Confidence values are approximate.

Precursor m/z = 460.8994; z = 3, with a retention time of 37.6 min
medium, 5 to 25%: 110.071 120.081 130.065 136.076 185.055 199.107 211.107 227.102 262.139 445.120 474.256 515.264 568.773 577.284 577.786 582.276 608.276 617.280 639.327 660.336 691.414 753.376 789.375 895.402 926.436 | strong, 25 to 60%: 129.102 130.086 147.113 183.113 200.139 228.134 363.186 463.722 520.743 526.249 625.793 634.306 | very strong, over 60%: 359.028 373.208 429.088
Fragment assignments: 110.071 imm. H; 129.102 y1-H2O; 130.086 y1-NH3; 147.113 y1; 199.107 internal TP; 200.139 a2; 211.107 b2-NH3; 227.102 internal PE; 228.134 b2; 373.208 y3; 463.722 y7^2+; 474.256 y4; 520.743 y8^2+; 568.773 y9-NH3^2+; 577.284 y9^2+; 577.786 y9^2+ isotope; 625.793 y10-NH3^2+; 634.306 y10^2+; 660.336 y5; 789.375 y6; 926.436 y7
Ranking:
  LNLNHEWTPEK, 0.99
Elemental formula: C62H93N17O19
Mass error: -5.1 ppm
Share of listed intensity explained: 56%
Bonds covered: 9 of 10

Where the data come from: The sample comes from Homo sapiens. Acquired with HCD fragmentation.